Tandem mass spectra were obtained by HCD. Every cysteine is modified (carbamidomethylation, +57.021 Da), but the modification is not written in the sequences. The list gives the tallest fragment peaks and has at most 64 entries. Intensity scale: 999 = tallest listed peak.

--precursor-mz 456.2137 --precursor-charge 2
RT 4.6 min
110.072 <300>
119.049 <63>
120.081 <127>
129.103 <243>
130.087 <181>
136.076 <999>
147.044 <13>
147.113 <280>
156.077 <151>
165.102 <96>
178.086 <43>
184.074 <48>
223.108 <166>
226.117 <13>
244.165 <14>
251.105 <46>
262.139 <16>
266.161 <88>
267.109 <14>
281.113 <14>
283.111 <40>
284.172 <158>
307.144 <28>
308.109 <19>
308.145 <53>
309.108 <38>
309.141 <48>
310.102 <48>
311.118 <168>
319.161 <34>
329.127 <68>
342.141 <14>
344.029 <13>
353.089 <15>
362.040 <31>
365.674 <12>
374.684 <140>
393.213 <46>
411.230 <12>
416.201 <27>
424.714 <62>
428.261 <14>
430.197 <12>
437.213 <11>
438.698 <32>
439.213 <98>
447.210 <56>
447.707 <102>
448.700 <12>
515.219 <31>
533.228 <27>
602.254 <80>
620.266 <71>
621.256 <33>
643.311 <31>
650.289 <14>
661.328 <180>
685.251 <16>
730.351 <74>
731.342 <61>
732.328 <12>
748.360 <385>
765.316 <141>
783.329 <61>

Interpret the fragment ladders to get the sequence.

The precursor's neutral mass is 910.413 Da, given m/z 456.2137 and charge 2+.

The y series goes from the C-terminus, and its starting value is water plus a proton (19.018):
y1 147.113: +128.095 = K
y2 262.139: +115.026 = D
y3 319.161: +57.022 = G
y ion 661.328: +342.167 = possibly R + W (order not shown)
y ion 748.360: +87.032 = S
MH+ minus the last y ion: 163.06 = Y

Reading the b ions from the N-terminus, with a proton (1.007) as the start:
b2 251.105: +250.098 = possibly S + Y (order not shown)
b ion 650.289: +399.184 = an unread stretch
b ion 765.316: +115.027 = D
Subtracting water and the last b ion from MH+: 128.09 = K

What the steps support is YS<342.167>GDK; they leave the rest open.

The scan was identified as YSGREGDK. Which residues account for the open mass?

342.167: GRE, 342.165 by calculation
The peptide's calculated mass is 910.414 Da.

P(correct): 98%
Interpreted peaks: y1 at 147.113, y2 at 262.139, y3 at 319.161, y6 at 661.328, y7 at 748.360, y7^2 at 374.684, b2 at 251.105, b6 at 650.289, b7 at 765.316, y1-H2O at 129.103, y1-NH3 at 130.087, y4-H2O at 430.197, y6-H2O at 643.311, y7-H2O at 730.351, y7-H2O^2 at 365.674, a2 at 223.108, precursor-H2O^2 at 447.210, immonium Y at 136.076